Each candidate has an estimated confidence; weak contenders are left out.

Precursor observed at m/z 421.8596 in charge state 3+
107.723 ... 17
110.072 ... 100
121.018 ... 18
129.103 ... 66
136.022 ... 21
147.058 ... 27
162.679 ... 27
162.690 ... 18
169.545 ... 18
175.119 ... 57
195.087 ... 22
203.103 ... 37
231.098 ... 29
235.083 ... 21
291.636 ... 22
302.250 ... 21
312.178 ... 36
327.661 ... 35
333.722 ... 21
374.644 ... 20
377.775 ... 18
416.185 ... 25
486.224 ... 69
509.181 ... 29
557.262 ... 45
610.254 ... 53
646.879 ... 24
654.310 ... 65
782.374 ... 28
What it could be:
* TENHGAPAC(pam)HR | 90%
Calculated monoisotopic mass: 1262.5575 Da
Precursor error: -0.4 ppm
Intensity explained: 61%
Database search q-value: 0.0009
Protein match: Tyrosyl-DNA phosphodiesterase 1 (TDP1, Q9NUW8)
Protein positions: 127-137
Species: Homo sapiens
Labelled peaks: 110.072 is Imm-H; 175.119 is y1; 195.087 is int(HG); 203.103 is a2; 231.098 is b2; 312.178 is y2; 327.661 is y5²⁺; 416.185 is p-NH3³⁺; 486.224 is y3; 557.262 is y4; 610.254 is b6; 654.310 is y5; 782.374 is y7

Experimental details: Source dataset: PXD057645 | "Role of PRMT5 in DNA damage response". Material from Homo sapiens was analysed. Proteins were subjected to digestion with trypsin. Fragmentation by HCD; spectra measured on Orbitrap Exploris 240.